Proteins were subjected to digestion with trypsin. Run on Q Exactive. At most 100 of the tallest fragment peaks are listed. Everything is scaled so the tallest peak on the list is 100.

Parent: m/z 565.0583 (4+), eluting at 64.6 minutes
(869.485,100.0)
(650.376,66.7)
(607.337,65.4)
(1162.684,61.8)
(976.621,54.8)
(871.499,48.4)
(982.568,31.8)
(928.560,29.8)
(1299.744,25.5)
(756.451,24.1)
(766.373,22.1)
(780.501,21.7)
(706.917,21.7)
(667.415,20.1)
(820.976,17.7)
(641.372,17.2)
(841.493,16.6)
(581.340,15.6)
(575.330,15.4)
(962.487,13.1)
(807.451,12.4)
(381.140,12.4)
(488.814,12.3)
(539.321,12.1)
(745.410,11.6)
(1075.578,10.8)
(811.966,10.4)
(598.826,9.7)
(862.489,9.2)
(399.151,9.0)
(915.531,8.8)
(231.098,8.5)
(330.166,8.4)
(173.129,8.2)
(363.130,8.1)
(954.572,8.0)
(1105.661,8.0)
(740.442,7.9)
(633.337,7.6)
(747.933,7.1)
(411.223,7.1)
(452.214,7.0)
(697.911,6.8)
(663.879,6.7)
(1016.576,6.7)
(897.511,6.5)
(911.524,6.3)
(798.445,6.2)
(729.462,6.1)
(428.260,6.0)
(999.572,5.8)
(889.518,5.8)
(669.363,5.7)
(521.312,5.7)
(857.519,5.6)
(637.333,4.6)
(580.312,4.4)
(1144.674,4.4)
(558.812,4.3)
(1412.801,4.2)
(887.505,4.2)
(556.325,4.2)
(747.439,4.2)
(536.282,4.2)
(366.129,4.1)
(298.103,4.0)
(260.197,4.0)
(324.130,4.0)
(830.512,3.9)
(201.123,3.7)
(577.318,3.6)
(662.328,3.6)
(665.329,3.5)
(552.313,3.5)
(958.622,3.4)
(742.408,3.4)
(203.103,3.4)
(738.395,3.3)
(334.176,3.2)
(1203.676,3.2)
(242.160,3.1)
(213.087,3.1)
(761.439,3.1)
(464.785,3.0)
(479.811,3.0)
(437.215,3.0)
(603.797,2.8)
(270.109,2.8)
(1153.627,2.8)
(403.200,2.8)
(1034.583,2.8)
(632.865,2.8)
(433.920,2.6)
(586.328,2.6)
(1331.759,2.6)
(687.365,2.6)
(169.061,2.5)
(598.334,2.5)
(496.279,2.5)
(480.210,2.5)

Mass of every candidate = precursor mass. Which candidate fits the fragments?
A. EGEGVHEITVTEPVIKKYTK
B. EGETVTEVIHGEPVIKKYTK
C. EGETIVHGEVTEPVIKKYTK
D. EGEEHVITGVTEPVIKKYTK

(B)

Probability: 0.99
Peak annotations:
ion	m/z
y3	411.22
y4	539.32
y5	667.42
y6	780.50
y8	976.62
y8^2	488.81
y9	1105.66
y10	1162.68
y11	1299.74
y11^2	650.38
y11^3	433.92
y12^2	706.92
y13^2	756.45
y14^2	820.98
y15^2	871.50
y15^3	581.34
y4-18	521.31
y8-18^2	479.81
y10-18	1144.67
y11-18^2	641.37
y12-18^2	697.91
y13-18^2	747.44
y13-17^2	747.93
y14-18^2	811.97
y15-18^2	862.49
b2-18	169.06
b3-18	298.10
b4-18	399.15
internal TV-28	173.13
internal TV	201.12
internal ET-28	203.10
internal ET-18	213.09
internal ET	231.10
internal HGE	324.13
internal ETV	330.17
internal IHGE	437.22
internal PVIKKY	729.46